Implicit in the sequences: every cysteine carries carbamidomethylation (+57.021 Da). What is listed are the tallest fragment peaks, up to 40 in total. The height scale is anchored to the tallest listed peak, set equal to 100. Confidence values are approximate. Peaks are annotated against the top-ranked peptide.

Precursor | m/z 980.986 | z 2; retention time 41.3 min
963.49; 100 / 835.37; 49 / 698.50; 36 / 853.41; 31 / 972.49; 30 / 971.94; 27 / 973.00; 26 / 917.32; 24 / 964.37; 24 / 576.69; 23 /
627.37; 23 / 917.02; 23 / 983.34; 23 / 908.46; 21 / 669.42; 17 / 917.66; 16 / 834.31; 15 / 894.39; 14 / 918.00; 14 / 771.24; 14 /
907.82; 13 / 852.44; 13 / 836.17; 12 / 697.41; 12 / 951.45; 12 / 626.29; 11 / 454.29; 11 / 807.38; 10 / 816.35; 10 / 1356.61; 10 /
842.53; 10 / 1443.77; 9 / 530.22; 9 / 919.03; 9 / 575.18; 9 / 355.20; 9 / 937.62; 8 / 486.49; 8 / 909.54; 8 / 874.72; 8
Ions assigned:
669.42  b6
852.44  b8-17
853.41  y16^2
874.72  y8-17
971.94  p-18^2
983.34  b9
1356.61  b13
1443.77  b14
ID: VRPNSDLSNSTGQSPHHK 90%
PTMs: none
Calculated monoisotopic mass: 1959.9511 Da
Explained intensity: 18%
Protein match: MAP/microtubule affinity-regulating kinase 3 (Mark3, Q03141)
Protein positions: 387-404
Precursor neutral mass: 1959.957 Da
Order not fixed by the main ion series: V1-R2, P3-D6, L7-N9, S10-Q13, P15-K18

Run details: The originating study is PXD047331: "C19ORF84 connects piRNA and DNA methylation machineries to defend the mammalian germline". Derived from Mus musculus. Protease used: trypsin. Recorded with HCD fragmentation (instrument: Orbitrap Fusion Lumos). Expect fragment mass errors of up to 0.5 m/z.